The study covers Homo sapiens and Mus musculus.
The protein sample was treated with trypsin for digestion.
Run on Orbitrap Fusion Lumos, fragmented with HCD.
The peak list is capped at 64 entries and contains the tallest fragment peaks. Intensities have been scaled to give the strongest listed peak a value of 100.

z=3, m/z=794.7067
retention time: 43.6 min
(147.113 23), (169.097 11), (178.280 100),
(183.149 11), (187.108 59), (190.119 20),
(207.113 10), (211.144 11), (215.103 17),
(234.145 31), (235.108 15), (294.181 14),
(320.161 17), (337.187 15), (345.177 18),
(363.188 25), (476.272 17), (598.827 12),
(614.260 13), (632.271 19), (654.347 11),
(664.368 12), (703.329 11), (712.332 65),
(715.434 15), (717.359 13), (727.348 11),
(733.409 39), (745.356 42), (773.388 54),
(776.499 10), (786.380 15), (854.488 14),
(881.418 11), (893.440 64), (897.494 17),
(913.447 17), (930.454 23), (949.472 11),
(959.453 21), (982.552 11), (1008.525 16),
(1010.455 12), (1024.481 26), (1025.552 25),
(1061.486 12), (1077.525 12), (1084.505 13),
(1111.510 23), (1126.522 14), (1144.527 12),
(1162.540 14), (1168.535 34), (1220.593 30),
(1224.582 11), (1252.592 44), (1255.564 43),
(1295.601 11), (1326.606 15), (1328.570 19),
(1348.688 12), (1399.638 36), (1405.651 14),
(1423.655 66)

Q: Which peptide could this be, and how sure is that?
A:
#1 DVPSSLSC(cam)LPASGSMC(cam)GSLIESK	secure

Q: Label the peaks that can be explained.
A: {"y1": 147.11, "int PA": 169.10, "int LP-28": 183.15, "a2": 187.11, "int LP": 211.14, "b2": 215.10, "y2": 234.15, "y3-18": 345.18, "y3": 363.19, "y4": 476.27, "int PSSLSC(cam)": 632.27, "y14-18^2": 703.33, "y14^2": 712.33, "y7": 733.41, "y8": 893.44, "b9": 959.45, "y9": 1024.48, "y21^2": 1084.51, "y10": 1111.51, "y11": 1168.54, "y12": 1255.56, "y13": 1326.61, "y14-18": 1405.65, "y14": 1423.66}

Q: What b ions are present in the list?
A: b2 and b9.

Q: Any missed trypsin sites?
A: Missed cleavages: none.

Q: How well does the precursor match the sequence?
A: The calculated m/z equals 794.7044; accordingly, the error equals +2.9 ppm.